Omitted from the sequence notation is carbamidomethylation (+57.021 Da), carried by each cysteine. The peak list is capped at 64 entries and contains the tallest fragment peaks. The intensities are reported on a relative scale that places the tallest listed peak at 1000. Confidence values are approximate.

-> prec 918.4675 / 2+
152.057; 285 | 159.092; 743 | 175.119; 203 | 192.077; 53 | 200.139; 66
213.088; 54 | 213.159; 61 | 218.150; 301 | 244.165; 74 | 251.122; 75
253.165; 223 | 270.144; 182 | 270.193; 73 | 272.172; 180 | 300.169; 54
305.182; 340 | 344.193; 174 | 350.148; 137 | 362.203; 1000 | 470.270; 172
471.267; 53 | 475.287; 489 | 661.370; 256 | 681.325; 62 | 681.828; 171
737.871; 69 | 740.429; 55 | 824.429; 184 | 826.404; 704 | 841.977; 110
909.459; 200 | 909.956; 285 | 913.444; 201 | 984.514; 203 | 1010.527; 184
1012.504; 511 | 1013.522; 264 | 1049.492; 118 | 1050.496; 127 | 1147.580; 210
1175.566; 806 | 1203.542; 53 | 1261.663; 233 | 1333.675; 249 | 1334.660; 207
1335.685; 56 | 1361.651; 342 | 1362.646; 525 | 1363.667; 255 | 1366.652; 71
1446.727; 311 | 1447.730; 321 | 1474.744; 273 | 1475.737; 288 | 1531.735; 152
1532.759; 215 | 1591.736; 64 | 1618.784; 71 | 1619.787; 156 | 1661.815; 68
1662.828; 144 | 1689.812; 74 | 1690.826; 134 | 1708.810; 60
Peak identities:
218.15	y2
305.18	y3
362.20	y4
475.29	y5
661.37	y6
824.43	y7
1010.53	y9
1366.65	y13
270.19	b2
470.27	b4
826.40	b8
913.44	b9
1012.50	b10
1175.57	b11
1361.65	b12
681.33	b12²⁺
1474.74	b13
737.87	b13²⁺
1531.74	b14
1618.78	b15
1689.81	b16
200.14	y2-H2O
344.19	y4-H2O
253.17	b2-NH3
984.51	a10
1147.58	a11
1446.73	a13
909.46	p-H2O²⁺
909.96	p-NH3²⁺
213.09	internal PD
300.17	internal WL
350.15	internal YW
159.09	immonium W
1362.65	b12 isotope
1447.73	a13 isotope
1475.74	b13 isotope
1690.83	b16 isotope
Possible peptides: {"IRAESGPDSVYWLGSAK": "99%"}
Elemental formula: C82H126N22O26 | Mass error: -0.5 ppm | Matched intensity: 73% | Bond coverage: 11 of 16 | Protein: Formate dehydrogenase, alpha subunit, putative (SPO1796, Q5LSH2) | Position in protein: 154-170 | Measured neutral mass: 1834.920 Da | Residues whose order the peaks leave open: I1-R2, A3-E4, S5-D8

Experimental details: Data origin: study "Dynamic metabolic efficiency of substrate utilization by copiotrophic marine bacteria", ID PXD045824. The study's record names Alteromonas macleodii and Ruegeria pomeroyi DSS-3. Protein extracts, tryptic digest; trap and C18 Reprosil-Gold nanoLC column, 190 min formic acid/acetonitrile gradient; Orbitrap Fusion, orbitrap MS1 at 240000 resolution, data-dependent ion-trap MS/MS, label-free. Conditions of this sample: strain: DSS-3; material: cells; medium: glucose + acetate. Digestion enzyme: trypsin. Analysis was carried out on Orbitrap Fusion.